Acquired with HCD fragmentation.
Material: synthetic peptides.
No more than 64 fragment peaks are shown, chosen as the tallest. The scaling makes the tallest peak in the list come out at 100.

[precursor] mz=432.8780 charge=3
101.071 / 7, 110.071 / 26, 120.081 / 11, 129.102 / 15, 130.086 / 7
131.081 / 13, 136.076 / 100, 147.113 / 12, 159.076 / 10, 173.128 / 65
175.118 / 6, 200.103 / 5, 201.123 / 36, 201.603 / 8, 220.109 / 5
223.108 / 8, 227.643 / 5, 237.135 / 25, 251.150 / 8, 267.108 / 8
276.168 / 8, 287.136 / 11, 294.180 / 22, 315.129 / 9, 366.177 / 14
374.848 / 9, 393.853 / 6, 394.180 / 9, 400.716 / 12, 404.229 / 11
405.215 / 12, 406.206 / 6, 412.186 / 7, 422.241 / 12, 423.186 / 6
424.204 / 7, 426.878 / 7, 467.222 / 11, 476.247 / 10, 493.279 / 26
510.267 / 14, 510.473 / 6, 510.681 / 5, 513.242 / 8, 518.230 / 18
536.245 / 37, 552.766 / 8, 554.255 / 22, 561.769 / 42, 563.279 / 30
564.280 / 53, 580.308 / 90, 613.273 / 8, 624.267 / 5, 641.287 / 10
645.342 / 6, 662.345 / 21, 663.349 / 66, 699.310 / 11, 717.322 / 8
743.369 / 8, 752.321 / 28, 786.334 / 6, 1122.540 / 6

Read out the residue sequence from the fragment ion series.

Precursor m/z 432.8780 at 3+ works out to 1295.612 Da neutral mass.

y series (read from the C-terminus; start 19.018, water plus a proton):
y1 147.113: +128.095 = K
y2 294.180: +147.067 = F
y3 422.241: +128.061 = Q
y4 493.279: +71.038 = A
y5 580.308: +87.029 = S
y6 743.369: +163.061 = Y
Whole peptide (MH+) minus the last y ion: 553.25 = a gap, left open

Here is the b series, read from the N-terminus and starting from a proton (1.007):
b2 237.135: +236.128 = maybe H + V; order not shown
b3 366.177: +129.042 = E
b4 467.222: +101.045 = T
b5 554.255: +87.033 = S
b6 717.322: +163.067 = Y

That gives (236.128 Da)ETSYSAQFK; these steps do not settle the rest.

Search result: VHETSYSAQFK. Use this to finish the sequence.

236.128: VH, 236.127 by calculation
Peptide mass: 1295.615 Da (calculated).

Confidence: 99%
Labelled peaks: 136.076 = imm Y, 580.308 = y5, 536.245 = b5-18, 563.279 = y5-17, 493.279 = y4, 110.071 = imm H, 237.135 = b2, 554.255 = b5, 294.180 = y2, 129.102 = y1-18, 366.177 = b3, 131.081 = int. SA-28, 405.215 = y3-17, 422.241 = y3, 147.113 = y1, 467.222 = b4, 120.081 = imm F, 404.229 = y3-18, 699.310 = b6-18, 287.136 = int. SAQ, 476.247 = y4-17, 159.076 = int. SA, 267.108 = int. HE, 717.322 = b6, 276.168 = y2-18, 743.369 = y6, 426.878 = prec-18^3, 130.086 = y1-17, 101.071 = imm Q, 786.334 = b7-18, 200.103 = int. AQ